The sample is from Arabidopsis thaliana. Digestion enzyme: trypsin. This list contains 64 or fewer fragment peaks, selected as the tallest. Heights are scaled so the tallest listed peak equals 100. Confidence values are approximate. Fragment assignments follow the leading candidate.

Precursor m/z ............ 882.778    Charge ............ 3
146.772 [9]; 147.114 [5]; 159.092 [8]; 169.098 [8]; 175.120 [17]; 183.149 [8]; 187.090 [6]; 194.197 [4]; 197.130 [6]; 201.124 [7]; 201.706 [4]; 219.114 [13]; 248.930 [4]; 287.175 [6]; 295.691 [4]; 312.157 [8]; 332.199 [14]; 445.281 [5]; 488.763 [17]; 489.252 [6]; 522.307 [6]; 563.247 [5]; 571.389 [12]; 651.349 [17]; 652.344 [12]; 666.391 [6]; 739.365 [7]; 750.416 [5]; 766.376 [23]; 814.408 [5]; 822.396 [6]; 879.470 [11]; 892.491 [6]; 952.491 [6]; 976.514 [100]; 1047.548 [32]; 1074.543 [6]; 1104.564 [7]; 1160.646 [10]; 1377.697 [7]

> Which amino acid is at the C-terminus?
Arginine (R).

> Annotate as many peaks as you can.
169.098: internal AP | 175.120: y1 | 201.124: internal VT | 219.114: b2 | 332.199: b3 | 445.281: b4 | 488.763: y8++ | 522.307: y4 | 651.349: y5 | 750.416: b7 | 766.376: y6 | 879.470: y7 | 976.514: y8 | 1047.548: y9 | 1104.564: b11-H2O | 1160.646: y10 | 1377.697: y12

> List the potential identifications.
FALLFGTLDGSFGC(+57.02)IAPLDEVTFR, 99%